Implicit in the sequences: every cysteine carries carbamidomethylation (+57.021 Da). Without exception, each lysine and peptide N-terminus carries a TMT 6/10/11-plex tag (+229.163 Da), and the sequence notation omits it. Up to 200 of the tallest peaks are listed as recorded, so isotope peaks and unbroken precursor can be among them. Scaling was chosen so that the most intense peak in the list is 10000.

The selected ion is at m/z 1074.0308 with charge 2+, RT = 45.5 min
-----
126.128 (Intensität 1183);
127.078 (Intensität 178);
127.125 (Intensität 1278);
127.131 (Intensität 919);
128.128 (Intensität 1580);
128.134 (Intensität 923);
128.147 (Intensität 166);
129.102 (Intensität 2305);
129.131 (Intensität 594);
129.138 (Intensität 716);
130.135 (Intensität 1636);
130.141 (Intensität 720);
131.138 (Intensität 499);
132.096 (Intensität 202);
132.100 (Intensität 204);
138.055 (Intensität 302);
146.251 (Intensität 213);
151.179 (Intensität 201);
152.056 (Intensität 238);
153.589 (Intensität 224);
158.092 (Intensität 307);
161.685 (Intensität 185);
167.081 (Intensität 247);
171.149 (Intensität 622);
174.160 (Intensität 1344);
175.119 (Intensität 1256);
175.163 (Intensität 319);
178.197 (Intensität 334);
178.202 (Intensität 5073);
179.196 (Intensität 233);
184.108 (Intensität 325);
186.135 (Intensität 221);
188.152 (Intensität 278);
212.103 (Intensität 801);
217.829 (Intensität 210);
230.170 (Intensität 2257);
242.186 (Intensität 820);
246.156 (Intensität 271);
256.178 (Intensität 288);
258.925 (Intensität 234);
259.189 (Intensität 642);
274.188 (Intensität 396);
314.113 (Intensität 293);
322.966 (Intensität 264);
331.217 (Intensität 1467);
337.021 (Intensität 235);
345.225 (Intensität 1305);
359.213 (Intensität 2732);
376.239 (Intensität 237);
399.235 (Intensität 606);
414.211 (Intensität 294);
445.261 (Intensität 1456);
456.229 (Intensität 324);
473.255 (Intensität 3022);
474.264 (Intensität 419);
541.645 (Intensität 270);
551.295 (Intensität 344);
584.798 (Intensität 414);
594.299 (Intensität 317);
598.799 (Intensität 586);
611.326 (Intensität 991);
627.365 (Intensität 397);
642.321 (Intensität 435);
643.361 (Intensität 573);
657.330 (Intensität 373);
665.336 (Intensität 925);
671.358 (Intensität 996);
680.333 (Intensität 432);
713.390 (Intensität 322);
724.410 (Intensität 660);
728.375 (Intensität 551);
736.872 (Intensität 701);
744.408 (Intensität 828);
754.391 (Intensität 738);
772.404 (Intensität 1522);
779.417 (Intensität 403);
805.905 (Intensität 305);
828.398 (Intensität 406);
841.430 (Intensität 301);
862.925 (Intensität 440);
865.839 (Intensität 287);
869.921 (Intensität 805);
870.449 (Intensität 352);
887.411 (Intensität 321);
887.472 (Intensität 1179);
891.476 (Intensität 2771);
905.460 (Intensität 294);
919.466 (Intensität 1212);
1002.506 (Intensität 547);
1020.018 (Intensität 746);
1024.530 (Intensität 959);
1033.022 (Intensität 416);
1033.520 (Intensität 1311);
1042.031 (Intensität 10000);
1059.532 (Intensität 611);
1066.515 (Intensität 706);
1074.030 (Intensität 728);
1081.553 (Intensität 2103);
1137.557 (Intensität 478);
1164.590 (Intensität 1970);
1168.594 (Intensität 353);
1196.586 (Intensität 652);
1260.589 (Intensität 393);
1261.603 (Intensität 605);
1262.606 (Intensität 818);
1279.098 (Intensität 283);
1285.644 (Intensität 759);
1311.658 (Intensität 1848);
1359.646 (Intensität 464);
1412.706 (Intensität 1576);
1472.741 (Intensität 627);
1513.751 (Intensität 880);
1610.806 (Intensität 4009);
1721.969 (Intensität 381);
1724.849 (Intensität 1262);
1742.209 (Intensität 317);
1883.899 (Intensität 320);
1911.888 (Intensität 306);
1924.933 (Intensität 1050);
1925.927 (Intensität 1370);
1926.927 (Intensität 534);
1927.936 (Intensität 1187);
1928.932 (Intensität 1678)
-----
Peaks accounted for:
1042.031 prec-CH4SO++
1610.806 y14-CH4SO
473.255 b2
891.476 a6
359.213 b1
230.170 intact tag
1081.553 y9
1164.590 y10-CH4SO
1311.658 y11-CH4SO
130.135 reporter
128.128 reporter
1412.706 y12-CH4SO
772.404 b5
331.217 a1
445.261 a2
345.225 y3
127.125 reporter
1724.849 y15-CH4SO
175.119 y1
919.466 b6
126.128 reporter
887.472 y7
671.358 b4
611.326 y5
1024.530 y8
128.134 reporter
127.131 reporter
1513.751 y13-CH4SO
744.408 a5
1262.606 b9 M+2
754.391 b5-H2O
1074.030 prec++
130.141 reporter
129.138 reporter
1066.515 b7
724.410 y6
1196.586 b9-CH4SO
1472.741 b11-CH4SO
1059.532 b8-CH4SO
1261.603 b9 M+1
129.131 reporter
643.361 a4
1002.506 b7-CH4SO
131.138 reporter
1359.646 b10-CH4SO
828.398 b12-H2O++
1260.589 b9
870.449 y7-NH3
456.229 b2-NH3
1883.899 b14-H2O
594.299 y5-NH3
158.092 y1-NH3
414.211 internal HYL
246.156 y2
Ranked matches: {"ENPTTFM[Oxidation]GHYLHEVAR": "firm"}
Chemical formula: C92[13C]4H144N25[15N]O28S; Calculated mass: 2146.0469 Da; Share of listed intensity explained: 64%; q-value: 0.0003; From protein: Albumin (Alb, P07724); Protein's organism: Mus musculus; Order not shown by the fragments: P3-T4, H12-E13

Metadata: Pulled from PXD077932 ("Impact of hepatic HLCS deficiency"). The origin of the sample is Mus musculus. The sample: run type: fraction series; material: liver; genotype: Hlcs floxed; time: 24 h fasted; tmt mix: eGFP-injected control and iCre-injected Hlcs liver knockout; fraction: 18. Peptides were generated by digestion with trypsin. Precursors were fragmented using HCD; instrument: Orbitrap Fusion Lumos.